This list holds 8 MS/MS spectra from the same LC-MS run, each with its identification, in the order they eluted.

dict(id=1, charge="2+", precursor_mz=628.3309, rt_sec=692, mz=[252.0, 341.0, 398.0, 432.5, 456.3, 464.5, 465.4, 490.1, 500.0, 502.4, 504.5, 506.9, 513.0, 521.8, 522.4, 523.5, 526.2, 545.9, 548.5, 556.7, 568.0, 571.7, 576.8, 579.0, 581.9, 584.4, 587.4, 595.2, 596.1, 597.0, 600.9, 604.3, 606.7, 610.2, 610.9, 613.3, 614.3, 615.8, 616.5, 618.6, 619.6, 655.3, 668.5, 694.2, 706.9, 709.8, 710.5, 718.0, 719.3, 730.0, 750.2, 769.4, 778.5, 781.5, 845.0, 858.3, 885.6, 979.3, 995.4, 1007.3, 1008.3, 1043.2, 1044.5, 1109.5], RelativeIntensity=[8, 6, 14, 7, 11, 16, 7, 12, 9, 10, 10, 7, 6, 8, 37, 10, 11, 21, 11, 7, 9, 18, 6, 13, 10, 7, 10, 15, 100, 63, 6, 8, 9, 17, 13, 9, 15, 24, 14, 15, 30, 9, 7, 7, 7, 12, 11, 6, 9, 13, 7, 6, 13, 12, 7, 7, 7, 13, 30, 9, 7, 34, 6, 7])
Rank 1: IVDM[Oxidation]AIAQHNK
Match confidence: 99%
Protein match: Lipid II isoglutaminyl synthase (glutamine-hydrolyzing) subunit GatD (gatD, A0A2T5IN61); Location: 206-216; Taxon: Trichococcus patagoniensis
Peaks accounted for: 398.0 (y3) | 464.5 (y8²⁺) | 522.4 (y9²⁺) | 526.2 (y4) | 545.9 (b5) | 571.7 (y10²⁺) | 619.6 (parent-H2O²⁺) | 730.0 (b7) | 858.3 (b8) | 995.4 (b9) | 1043.2 (y9) | 1109.5 (b10)

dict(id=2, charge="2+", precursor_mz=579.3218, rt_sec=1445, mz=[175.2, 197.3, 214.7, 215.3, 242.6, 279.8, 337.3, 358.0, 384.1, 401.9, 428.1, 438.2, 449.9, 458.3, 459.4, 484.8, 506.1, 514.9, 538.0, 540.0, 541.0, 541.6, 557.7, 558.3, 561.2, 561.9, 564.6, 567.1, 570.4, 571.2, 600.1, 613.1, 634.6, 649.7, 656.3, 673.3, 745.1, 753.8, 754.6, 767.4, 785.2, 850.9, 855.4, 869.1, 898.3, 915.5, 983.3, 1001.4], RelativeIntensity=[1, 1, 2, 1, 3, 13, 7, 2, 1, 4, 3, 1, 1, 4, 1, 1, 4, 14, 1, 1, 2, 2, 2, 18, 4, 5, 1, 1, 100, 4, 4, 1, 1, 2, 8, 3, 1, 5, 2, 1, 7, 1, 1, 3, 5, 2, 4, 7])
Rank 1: ELLEDIRNR
Match confidence: 99%
Protein match: UPF0042 nucleotide-binding protein (C8U37_106123, A0A2T5IME8); Location: 128-136; Taxon: Trichococcus patagoniensis
Peaks accounted for: 279.8 (y4²⁺) | 428.1 (y3-NH3) | 458.3 (y7²⁺) | 514.9 (y8²⁺) | 558.3 (y4) | 570.4 (parent-H2O²⁺) | 600.1 (b5) | 656.3 (y5-NH3) | 673.3 (y5) | 785.2 (y6-NH3) | 869.1 (b7) | 898.3 (y7-NH3) | 983.3 (b8)

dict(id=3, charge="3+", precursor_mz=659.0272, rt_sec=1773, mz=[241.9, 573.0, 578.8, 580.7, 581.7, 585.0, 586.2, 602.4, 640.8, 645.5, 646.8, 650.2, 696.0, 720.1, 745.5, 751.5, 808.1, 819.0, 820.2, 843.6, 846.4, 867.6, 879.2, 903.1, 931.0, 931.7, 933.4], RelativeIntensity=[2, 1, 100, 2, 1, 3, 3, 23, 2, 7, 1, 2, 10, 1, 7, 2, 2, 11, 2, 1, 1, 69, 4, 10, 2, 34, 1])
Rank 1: IGAPFVTGASVEGTVEKQGK
Match confidence: 90%
Protein match: Large ribosomal subunit protein bL21 (rplU, A0A2T5IR67); Location: 48-67; Taxon: Trichococcus patagoniensis
Peaks accounted for: 241.9 (b3) | 578.8 (y17³⁺) | 602.4 (y18³⁺) | 645.5 (y13²⁺) | 696.0 (y14²⁺) | 745.5 (y15²⁺) | 819.0 (y16²⁺) | 867.6 (y17²⁺) | 903.1 (y18²⁺) | 931.7 (y19²⁺)

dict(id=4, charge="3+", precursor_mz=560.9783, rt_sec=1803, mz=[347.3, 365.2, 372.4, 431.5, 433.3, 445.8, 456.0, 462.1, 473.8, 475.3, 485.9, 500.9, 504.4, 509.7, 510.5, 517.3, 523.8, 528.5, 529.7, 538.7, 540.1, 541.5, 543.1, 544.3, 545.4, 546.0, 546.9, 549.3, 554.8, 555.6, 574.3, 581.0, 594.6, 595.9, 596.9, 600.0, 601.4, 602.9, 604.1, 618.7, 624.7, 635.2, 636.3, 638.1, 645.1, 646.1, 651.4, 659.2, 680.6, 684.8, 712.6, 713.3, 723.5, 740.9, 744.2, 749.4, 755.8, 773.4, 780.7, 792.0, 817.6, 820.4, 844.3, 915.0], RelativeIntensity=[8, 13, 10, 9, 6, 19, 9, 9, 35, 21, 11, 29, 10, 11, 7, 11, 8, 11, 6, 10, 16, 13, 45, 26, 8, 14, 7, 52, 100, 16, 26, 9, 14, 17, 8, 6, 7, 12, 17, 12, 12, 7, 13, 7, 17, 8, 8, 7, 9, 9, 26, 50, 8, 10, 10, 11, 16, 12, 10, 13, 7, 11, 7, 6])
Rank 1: QQAYKFAAQAVLGSAK
Match confidence: 98%
Protein match: Pyrroline-5-carboxylate reductase (proC, A0A2T5IQG6); Location: 198-213; Taxon: Trichococcus patagoniensis
Peaks accounted for: 475.3 (y5) | 574.3 (y6) | 595.9 (y12²⁺) | 601.4 (b5-H2O) | 645.1 (y7) | 646.1 (y7 isotope) | 651.4 (b12-H2O²⁺) | 713.3 (y14²⁺) | 773.4 (y8) | 844.3 (y9)

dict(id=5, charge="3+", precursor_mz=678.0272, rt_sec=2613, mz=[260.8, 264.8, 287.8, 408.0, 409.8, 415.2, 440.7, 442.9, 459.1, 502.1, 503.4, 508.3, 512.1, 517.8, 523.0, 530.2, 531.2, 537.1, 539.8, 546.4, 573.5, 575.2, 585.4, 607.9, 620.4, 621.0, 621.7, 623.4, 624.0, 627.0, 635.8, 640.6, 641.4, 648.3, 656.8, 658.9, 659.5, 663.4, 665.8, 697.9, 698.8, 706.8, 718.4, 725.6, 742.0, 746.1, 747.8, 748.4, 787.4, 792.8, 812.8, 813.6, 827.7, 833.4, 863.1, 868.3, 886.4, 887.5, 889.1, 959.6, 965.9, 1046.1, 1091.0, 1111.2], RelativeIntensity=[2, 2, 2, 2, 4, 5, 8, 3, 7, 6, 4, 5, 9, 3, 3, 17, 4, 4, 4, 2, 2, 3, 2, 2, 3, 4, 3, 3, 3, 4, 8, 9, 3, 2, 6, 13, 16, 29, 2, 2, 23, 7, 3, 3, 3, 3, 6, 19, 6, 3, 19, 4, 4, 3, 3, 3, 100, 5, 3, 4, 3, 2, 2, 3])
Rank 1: IM[Oxidation]FEVAGVPEEVAREALR
Match confidence: 90%
Protein match: Large ribosomal subunit protein uL16 (rplP, A0A2T5IP78); Location: 102-119; Taxon: Trichococcus patagoniensis
Peaks accounted for: 640.6 (y17³⁺) | 659.5 (b12²⁺) | 663.4 (y12²⁺) | 698.8 (y13²⁺) | 748.4 (y14²⁺) | 812.8 (y15²⁺) | 886.4 (y16²⁺)

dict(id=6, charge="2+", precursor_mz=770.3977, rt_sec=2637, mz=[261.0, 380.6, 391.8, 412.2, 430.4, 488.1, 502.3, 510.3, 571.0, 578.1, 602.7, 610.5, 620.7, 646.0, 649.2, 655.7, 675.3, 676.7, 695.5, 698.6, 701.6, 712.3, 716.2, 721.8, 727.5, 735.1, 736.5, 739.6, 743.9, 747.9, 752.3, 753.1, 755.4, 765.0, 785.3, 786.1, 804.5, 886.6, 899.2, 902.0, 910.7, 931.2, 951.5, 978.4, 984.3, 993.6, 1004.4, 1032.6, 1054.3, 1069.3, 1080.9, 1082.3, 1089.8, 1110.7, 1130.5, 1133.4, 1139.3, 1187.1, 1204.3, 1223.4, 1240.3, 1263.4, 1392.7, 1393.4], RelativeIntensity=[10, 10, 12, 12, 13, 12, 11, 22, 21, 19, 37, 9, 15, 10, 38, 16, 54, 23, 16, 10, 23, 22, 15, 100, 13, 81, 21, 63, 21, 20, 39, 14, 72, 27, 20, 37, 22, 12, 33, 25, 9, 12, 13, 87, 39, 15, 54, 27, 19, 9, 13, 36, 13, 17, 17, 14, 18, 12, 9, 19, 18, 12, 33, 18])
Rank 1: GELTSTFNEMIGIK
Match confidence: 90%
Protein match: Large ribosomal subunit protein uL6 (rplF, A0A2T5IP81); Location: 31-44; Taxon: Trichococcus patagoniensis
Peaks accounted for: 430.4 (y4) | 488.1 (b5) | 620.7 (y11²⁺) | 736.5 (b7) | 804.5 (y7) | 951.5 (y8) | 1223.4 (b11)

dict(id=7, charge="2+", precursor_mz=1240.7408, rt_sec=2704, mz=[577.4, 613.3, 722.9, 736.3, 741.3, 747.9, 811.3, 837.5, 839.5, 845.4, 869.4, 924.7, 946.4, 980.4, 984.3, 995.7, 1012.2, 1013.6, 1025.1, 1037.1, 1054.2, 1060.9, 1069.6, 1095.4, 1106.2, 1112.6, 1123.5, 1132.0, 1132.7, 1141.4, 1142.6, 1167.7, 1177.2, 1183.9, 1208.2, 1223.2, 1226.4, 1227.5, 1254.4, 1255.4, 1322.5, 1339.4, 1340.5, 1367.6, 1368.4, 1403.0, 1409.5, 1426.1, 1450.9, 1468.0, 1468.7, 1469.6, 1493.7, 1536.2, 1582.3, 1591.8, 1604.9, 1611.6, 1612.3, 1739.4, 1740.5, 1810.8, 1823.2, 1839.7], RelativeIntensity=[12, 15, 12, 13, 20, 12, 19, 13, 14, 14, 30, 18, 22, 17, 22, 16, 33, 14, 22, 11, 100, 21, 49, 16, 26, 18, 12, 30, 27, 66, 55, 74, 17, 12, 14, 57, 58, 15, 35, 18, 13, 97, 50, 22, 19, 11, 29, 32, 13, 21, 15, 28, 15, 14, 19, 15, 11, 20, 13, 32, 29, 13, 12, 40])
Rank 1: NLDKAVEELTLISGQKPVITLAK
Match confidence: 90%
Protein match: Large ribosomal subunit protein uL5 (rplE, A0A2T5IP92); Location: 49-71; Taxon: Trichococcus patagoniensis
Peaks accounted for: 741.3 (y7) | 869.4 (y8) | 980.4 (y9-NH3) | 984.3 (a9) | 1012.2 (b9) | 1054.2 (y10) | 1069.6 (y20²⁺) | 1095.4 (b10-H2O) | 1132.0 (b21²⁺) | 1141.4 (y11) | 1142.6 (y11 isotope) | 1226.4 (b11) | 1227.5 (b11 isotope) | 1254.4 (y12) | 1255.4 (y12 isotope) | 1322.5 (b12-NH3) | 1339.4 (b12) | 1340.5 (b12 isotope) | 1367.6 (y13) | 1368.4 (y13 isotope) | 1409.5 (b13-NH3) | 1468.7 (y14) | 1611.6 (b15) | 1839.7 (y17)

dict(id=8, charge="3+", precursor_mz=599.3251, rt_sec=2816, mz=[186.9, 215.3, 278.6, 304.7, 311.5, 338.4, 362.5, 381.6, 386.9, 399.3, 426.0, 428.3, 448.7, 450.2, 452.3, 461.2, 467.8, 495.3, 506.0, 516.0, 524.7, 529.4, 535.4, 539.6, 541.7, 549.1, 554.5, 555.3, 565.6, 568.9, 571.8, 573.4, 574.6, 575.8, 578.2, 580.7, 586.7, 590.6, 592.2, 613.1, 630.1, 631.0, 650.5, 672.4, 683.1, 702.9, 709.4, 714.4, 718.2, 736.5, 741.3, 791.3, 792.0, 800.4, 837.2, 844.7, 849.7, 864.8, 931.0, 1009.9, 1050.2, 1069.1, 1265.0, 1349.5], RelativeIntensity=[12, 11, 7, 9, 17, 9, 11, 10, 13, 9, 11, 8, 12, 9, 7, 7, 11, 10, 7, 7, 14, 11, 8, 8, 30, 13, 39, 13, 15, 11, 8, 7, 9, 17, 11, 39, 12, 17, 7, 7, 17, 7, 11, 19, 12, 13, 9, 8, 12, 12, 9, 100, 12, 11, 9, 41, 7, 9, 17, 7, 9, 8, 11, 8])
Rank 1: TIVNFKDIEEFVKVD
Match confidence: 90%
Protein match: DUF2187 domain-containing protein (C8U37_10981, A0A2T5IKG1); Location: 100-114; Taxon: Trichococcus patagoniensis
Peaks accounted for: 215.3 (b2) | 428.3 (b4) | 495.3 (y12³⁺) | 555.3 (b14³⁺) | 736.5 (y6) | 791.3 (y13²⁺)

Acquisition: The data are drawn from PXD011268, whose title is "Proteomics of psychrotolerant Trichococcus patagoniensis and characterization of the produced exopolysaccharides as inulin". The biological material was derived from Trichococcus patagoniensis. Cells lysed by French press; 40 µg protein run briefly on SDS gel, Coomassie stained, reduced and carbamidomethylated, cut into 4 slices, in-gel trypsin digestion; nanoLC–LTQ-Orbitrap XL MS/MS. Sample details: strain: DSM 18806T; material: cells; treatment: growth at 0 °C; extract: French press lysate, in-gel tryptic digest; fraction: gel slice d. Digestion of the proteins employed trypsin. These are CID spectra. Low-resolution MS/MS; allow 0.5 m/z on fragment masses.